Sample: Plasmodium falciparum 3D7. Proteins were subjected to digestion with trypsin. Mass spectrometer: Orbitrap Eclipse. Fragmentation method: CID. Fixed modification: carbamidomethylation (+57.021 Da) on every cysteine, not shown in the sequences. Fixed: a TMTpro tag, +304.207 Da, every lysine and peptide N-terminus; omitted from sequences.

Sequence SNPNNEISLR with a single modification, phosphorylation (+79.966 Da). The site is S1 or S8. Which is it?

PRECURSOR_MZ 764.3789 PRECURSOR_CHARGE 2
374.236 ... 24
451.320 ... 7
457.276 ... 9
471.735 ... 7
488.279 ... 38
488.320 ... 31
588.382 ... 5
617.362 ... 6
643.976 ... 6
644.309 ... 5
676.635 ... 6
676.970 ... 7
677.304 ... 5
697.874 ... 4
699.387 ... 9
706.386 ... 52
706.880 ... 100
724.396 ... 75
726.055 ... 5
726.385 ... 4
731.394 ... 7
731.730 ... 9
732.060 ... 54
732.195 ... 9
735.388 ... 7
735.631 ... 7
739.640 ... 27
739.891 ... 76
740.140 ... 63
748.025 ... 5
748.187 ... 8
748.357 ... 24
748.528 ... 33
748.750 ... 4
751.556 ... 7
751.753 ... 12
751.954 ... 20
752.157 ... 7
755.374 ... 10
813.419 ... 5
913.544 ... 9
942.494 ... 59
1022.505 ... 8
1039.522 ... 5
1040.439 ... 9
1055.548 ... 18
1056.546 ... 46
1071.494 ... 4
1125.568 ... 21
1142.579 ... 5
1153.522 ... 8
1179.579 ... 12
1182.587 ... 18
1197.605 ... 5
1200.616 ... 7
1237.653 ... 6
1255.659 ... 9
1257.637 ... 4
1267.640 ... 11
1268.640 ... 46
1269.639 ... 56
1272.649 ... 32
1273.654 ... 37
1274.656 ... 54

S1 is the modified position, so the peptide reads S[Phospho]NPNNEISLR. Ion evidence (y4 at 488.320, y8 at 942.494 and b6 at 1040.439) fits S1, not S8.

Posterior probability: 99%
Matched peaks: 942.49: y8, 1056.55: y9, 488.28: b2-H3PO4, 488.32: y4, 1055.55: b7-H3PO4, 755.37: prec-H2O(2+), 1040.44: b6, 1255.66: b9-H3PO4, 1153.52: b7, 617.36: y5, 1142.58: b8-H3PO4, 813.42: b5-H3PO4, 1039.52: y9-NH3